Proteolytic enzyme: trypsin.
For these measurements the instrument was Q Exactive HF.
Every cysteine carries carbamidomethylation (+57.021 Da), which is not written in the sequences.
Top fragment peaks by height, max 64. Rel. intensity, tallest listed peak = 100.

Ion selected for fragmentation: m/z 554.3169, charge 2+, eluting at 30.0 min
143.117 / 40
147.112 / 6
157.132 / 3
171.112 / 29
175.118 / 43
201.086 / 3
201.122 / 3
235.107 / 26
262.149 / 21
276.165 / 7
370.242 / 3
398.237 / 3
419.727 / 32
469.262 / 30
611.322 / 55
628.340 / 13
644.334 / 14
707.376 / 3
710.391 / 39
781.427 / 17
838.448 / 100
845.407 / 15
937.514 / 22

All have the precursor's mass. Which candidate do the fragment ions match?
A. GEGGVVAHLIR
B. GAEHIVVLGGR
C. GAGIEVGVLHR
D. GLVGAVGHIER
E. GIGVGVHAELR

Candidate D. In terms of matched b and y ions, the counts are 1 for A, 1 for B, 1 for C, 10 for D and 5 for E.

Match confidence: 99%
Explained peaks: 175.118 [y1] | 611.322 [y5] | 710.391 [y6] | 781.427 [y7] | 838.448 [y8] | 419.727 [y8^2+] | 937.514 [y9] | 469.262 [y9^2+] | 171.112 [b2] | 398.237 [b5] | 143.117 [a2] | 370.242 [a5]